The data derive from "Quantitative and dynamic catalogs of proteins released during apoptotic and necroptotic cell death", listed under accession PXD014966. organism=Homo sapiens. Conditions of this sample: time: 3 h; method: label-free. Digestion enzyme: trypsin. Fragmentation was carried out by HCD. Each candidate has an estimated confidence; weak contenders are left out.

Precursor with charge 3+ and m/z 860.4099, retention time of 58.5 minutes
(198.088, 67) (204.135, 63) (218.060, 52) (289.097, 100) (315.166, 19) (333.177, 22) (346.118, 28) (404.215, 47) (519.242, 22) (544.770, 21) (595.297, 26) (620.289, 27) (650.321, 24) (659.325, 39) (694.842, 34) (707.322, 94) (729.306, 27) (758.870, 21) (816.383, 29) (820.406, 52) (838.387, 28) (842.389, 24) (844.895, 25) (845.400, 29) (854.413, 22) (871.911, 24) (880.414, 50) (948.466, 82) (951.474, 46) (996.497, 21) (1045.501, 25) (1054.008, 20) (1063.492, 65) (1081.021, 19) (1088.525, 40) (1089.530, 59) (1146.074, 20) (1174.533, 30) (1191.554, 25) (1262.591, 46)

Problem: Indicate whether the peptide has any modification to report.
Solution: The answer is yes: carbamidomethylation on C2.

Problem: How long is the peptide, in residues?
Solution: 25 residues.

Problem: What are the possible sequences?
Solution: GC(+57.02)ALADHLLHTQAQDGAISTDAEGK
Confidence in the match: 0.99

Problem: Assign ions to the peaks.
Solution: y2+ (204.135), y3+ (333.177), y4+ (404.215), y5+ (519.242), y6+ (620.289), y7+ (707.322), y8+ (820.406), y10+ (948.466), y11+ (1063.492), y12+ (1191.554), y13+ (1262.591), y19++ (996.497), y20++ (1054.008), y21++ (1089.530), y22++ (1146.074), b2+ (218.060), b3+ (289.097), b8+ (838.387), b9+ (951.474), b10+ (1088.525), b10++ (544.770), b11++ (595.297), b12++ (659.325), b13++ (694.842), b14++ (758.870), b15++ (816.383), b16++ (844.895), b17++ (880.414), y3-H2O+ (315.166), y12-NH3+ (1174.533), y20-NH3++ (1045.501), y21-NH3++ (1081.021), b12-H2O++ (650.321), prec-H2O+++ (854.413), b16++ 13C (845.400)

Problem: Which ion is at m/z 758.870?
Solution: It is b14++ at m/z 758.870: the first 14 residues (GCALADHLLHTQAQ), charge 2+.